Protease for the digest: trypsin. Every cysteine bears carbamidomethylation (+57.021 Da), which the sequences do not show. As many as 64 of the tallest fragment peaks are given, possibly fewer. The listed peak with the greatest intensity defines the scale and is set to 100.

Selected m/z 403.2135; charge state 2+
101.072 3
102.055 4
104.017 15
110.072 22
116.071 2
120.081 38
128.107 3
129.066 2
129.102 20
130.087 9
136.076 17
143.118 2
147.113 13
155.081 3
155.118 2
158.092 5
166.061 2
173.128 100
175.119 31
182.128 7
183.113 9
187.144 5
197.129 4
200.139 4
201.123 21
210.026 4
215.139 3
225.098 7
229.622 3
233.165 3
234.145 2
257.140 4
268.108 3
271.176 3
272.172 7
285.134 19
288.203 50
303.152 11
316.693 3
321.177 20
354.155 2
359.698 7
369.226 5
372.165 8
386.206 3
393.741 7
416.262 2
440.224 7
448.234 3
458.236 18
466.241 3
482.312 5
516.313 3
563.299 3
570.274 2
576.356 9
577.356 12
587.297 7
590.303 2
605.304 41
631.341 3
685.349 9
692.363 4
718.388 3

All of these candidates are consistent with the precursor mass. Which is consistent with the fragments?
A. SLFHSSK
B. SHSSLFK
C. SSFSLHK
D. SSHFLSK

A fits best.

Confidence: 0.99
Ions assigned: 173.128 -> a2 | 605.304 -> y5 | 120.081 -> immonium F | 110.072 -> immonium H | 201.123 -> b2 | 321.177 -> y3 | 129.102 -> y1-H2O | 285.134 -> int. FH | 458.236 -> y4 | 147.113 -> y1 | 303.152 -> y5²⁺ | 130.087 -> y1-NH3 | 183.113 -> b2-H2O | 372.165 -> int. FHS | 359.698 -> y6²⁺ | 440.224 -> y4-H2O | 587.297 -> y5-H2O | 225.098 -> int. HS | 257.140 -> int. FH-CO | 718.388 -> y6 | 229.622 -> y4²⁺ | 234.145 -> y2 | 354.155 -> int. FHS-H2O